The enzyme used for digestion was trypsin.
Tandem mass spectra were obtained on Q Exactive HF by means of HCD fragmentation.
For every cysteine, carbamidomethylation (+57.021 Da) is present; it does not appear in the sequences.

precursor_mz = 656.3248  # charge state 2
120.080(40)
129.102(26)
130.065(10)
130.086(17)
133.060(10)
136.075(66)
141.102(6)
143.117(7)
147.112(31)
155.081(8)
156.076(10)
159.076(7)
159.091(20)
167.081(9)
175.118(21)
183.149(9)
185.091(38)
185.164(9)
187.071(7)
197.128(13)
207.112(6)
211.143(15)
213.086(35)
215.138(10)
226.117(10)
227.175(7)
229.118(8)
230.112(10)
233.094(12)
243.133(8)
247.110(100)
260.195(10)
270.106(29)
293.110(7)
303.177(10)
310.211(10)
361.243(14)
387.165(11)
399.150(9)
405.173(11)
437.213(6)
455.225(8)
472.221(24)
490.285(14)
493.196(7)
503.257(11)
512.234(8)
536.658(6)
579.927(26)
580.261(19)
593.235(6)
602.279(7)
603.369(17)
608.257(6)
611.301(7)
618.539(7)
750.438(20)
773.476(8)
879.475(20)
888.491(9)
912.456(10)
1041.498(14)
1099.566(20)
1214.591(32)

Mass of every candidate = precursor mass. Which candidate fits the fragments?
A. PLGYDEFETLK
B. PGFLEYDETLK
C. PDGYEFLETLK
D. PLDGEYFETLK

Option C, PDGYEFLETLK. The number of matched b and y ions is 6 for A, 6 for B, 11 for C and 7 for D.

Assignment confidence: firm
Assignments: 147.112 = y1, 260.195 = y2, 361.243 = y3, 490.285 = y4, 603.369 = y5, 750.438 = y6, 879.475 = y7, 1099.566 = y9, 1214.591 = y10, 213.086 = b2, 270.106 = b3, 129.102 = y1-H2O, 130.086 = y1-NH3, 185.091 = a2, 120.080 = imm. F, 136.075 = imm. Y